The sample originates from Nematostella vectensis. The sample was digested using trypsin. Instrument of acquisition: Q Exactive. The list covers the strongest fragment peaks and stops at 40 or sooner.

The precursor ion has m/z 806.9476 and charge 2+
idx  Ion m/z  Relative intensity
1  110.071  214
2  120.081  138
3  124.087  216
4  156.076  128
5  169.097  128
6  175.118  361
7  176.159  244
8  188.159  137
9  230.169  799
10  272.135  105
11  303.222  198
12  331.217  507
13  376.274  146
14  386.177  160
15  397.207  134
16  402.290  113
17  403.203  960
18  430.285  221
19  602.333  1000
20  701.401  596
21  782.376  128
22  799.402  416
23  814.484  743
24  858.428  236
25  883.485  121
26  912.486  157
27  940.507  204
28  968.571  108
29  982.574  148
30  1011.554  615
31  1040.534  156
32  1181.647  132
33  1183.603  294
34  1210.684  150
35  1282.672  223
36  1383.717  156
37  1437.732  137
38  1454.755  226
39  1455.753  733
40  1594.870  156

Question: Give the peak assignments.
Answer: 602.333 b4; 403.203 y3; 230.169 tag ion; 814.484 b6; 1011.554 y9; 701.401 b5; 331.217 b1; 799.402 y7; 175.118 y1; 1183.603 y11; 1282.672 y12; 430.285 b2; 303.222 a1; 386.177 y3-NH3; 912.486 y8; 1210.684 b10; 982.574 b8; 397.207 PALD internal; 782.376 y7-NH3; 169.097 PA internal; 402.290 a2; 272.135 y2-NH3

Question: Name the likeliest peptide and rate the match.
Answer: [TMT6plex]-TVGDVLPALDNNR
Est. probability: 99%

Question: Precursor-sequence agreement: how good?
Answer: m/z (calc) = 806.9464; error = +1.4 ppm.

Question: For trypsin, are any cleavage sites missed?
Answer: No.

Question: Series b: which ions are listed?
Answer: b1, b2, b4, b5, b6, b8 and b10.

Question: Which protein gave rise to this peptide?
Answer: Prefoldin subunit 2 (NEMVEDRAFT_v1g148111, A7T6Q6), residues 77 to 89.